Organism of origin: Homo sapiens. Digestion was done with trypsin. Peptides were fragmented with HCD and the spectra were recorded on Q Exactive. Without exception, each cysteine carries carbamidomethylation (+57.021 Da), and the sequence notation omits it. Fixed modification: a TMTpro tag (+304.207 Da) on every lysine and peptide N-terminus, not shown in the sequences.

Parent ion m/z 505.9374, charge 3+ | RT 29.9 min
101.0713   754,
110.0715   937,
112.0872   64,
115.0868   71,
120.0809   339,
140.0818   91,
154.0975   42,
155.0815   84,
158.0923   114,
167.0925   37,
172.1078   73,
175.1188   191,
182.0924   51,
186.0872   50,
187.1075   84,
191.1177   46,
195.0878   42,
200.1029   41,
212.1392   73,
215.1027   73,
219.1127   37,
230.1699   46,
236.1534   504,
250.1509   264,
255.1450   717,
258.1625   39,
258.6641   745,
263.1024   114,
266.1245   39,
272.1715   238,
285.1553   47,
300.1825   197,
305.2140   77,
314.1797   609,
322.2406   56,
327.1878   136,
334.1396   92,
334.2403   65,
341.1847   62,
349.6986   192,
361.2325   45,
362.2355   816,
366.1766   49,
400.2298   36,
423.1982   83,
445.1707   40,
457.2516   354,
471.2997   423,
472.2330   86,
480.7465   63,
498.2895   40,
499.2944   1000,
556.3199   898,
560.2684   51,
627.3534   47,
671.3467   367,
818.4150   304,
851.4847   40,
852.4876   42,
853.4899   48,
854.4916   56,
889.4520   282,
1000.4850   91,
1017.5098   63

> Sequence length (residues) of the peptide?
Its length is 11 residues.

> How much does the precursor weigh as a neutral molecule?
A neutral mass of 1514.790 Da follows from (m/z − 1.00728) × 3.

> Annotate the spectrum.
imm. Q: 101.0713
imm. H: 110.0715
imm. R-NH3: 112.0872
imm. F: 120.0809
y1-NH3: 158.0923
internal QA-CO: 172.1078
y1: 175.1188
internal GQ: 186.0872
internal DV-CO: 187.1075
internal AF-CO: 191.1177
internal QA: 200.1029
internal DV: 215.1027
internal AF: 219.1127
b2^2: 250.1509
y2-NH3: 255.1450
internal FD: 263.1024
internal HQ: 266.1245
y2: 272.1715
internal VGQ: 285.1553
whole tag: 305.2140
b3^2: 314.1797
internal AFD: 334.1396
a1: 334.2403
b4-NH3^2: 341.1847
b4^2: 349.6986
b1: 362.2355
y3: 400.2298
y4: 457.2516
a2: 471.2997
b6-NH3^2: 472.2330
b6^2: 480.7465
b2: 499.2944
y5: 556.3199
b3: 627.3534
y6: 671.3467
y7: 818.4150
y8: 889.4520
y9-NH3: 1000.4850
y9: 1017.5098

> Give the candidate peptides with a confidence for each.
GHQAFDVGQPR, 0.99

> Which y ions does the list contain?
y1, y2, y3, y4, y5, y6, y7, y8 and y9.